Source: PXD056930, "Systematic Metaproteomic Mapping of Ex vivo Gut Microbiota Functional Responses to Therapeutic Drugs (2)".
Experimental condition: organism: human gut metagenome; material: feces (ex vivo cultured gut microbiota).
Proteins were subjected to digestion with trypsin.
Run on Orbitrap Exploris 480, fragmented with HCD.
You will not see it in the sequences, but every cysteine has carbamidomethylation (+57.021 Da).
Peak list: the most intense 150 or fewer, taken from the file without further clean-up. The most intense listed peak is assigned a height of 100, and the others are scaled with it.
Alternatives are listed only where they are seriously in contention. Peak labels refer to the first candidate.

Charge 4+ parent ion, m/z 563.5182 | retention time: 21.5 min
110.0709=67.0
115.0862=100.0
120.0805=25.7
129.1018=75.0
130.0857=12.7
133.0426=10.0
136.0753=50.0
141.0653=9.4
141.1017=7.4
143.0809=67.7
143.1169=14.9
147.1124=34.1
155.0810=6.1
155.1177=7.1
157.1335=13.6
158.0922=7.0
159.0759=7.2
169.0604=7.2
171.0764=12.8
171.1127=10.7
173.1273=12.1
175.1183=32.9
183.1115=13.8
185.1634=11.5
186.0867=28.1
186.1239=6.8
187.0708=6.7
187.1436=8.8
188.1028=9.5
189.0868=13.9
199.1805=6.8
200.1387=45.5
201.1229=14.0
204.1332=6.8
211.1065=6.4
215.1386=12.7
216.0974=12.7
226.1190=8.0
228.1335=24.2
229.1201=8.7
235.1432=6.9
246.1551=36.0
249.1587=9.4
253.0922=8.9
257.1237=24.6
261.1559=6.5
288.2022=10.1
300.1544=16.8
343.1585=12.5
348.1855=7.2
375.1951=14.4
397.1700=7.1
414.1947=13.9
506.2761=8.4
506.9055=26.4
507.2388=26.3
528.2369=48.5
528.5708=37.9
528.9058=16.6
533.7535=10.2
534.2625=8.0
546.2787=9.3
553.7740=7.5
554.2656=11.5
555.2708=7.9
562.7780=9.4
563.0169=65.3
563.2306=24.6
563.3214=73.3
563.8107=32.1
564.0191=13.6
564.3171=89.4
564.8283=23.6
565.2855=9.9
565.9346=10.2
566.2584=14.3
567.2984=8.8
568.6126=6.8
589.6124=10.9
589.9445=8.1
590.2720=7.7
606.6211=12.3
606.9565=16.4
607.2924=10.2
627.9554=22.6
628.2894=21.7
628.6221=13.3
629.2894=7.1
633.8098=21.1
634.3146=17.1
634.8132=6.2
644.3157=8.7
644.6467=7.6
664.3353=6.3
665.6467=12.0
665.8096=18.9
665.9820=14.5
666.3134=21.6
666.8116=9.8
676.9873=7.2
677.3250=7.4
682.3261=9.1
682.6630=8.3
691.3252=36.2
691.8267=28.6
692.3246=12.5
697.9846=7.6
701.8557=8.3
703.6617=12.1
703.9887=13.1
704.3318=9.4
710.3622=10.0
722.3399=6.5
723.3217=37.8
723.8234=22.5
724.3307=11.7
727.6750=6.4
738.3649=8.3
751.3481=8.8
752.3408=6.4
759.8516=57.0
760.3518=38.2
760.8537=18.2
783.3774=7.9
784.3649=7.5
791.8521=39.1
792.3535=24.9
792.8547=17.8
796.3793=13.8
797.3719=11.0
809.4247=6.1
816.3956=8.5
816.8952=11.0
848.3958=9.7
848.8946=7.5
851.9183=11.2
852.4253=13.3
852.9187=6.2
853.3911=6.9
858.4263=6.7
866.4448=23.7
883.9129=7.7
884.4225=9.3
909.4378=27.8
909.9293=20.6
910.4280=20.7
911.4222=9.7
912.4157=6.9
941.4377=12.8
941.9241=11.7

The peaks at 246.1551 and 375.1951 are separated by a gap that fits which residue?
Observed 129.0400, residue mass 129.0426, matched to glutamate (E).

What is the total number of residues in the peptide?
The peptide has 20 residues.

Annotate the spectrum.
ion	m/z
y1 +R	175.1183
y2 +A	246.1551
y3 +E	375.1951
y3^2	188.1028
y11^2	665.8096
y12^2 +D	723.3217
y13^2 +H	791.8521
y13^3	528.2369
y14^2 +I	848.3958
y14^3	565.9346
y15^2 +A	883.9129
y15^3	589.6124
y16^3 +D	627.9554
y17^3 +L	665.6467
y18^3 +N	703.6617
b2 +AA	143.0809
b3 +N	257.1237
y1-NH3	158.0922
y11-CH4SO^2	633.8098
y12-CH4SO^2	691.3252
y13-CH4SO^2	759.8516
y14-CH4SO^2	816.3956
y15-CH4SO^2	851.9183
a2	115.0862
LDA internal	300.1544
NLD internal	343.1585
ANLD internal	414.1947
immonium H	110.0709
y13^3 M+1	528.5708
y13^3 M+2	528.9058
y15^3 M+1	589.9445
y16^3 M+1	628.2894
y16^3 M+2	628.6221
y11-CH4SO^2 M+1	634.3146
y11-CH4SO^2 M+2	634.8132
y17^3 M+1	665.9820
y17^3 M+2	666.3134
y12-CH4SO^2 M+1	691.8267
y12-CH4SO^2 M+2	692.3246
y12^2 M+1	723.8234
y12^2 M+2	724.3307
y13-CH4SO^2 M+1	760.3518
y13-CH4SO^2 M+2	760.8537
y13^2 M+1	792.3535
y13^2 M+2	792.8547
y14-CH4SO^2 M+1	816.8952
y14^2 M+1	848.8946
y15-CH4SO^2 M+1	852.4253
y15^2 M+1	884.4225

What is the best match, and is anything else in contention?
  AANLDAIHDTVHEM(ox)ARDEAR (confidence 0.99)

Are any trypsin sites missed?
Yes, 1; the enzyme did not cut after R16.

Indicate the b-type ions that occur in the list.
b2 and b3.